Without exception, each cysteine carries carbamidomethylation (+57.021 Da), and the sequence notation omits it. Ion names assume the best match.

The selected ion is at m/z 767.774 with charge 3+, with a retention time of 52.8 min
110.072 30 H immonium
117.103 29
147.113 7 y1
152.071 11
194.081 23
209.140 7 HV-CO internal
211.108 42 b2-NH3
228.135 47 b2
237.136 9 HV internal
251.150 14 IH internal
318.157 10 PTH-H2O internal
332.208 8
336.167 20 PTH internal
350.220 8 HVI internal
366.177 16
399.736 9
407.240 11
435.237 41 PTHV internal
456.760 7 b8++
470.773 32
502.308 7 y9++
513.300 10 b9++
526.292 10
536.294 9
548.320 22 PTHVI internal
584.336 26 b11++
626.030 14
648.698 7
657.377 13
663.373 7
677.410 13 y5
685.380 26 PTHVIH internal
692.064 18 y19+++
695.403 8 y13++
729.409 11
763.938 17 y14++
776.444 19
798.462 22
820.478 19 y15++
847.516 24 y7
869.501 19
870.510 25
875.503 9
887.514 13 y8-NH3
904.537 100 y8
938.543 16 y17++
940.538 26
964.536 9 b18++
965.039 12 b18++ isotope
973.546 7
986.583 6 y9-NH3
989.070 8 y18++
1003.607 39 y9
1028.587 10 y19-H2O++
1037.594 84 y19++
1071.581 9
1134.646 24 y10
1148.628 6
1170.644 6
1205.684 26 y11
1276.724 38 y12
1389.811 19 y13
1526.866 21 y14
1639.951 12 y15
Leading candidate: VQPTHVIHLAAMVGGLFRNIK
How sure: confident
Could also be: none close
PTMs: none
Theoretical neutral mass: 2300.2940 Da
Explained intensity: 71%
Source protein: GDP-L-fucose synthase (GFUS, Q13630)
Location: 61-81
Protein's organism: Homo sapiens
Observed mass: 2300.300 Da

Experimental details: The specimen is from Homo sapiens. Proteins were cut into peptides with trypsin. Fragmentation used: HCD.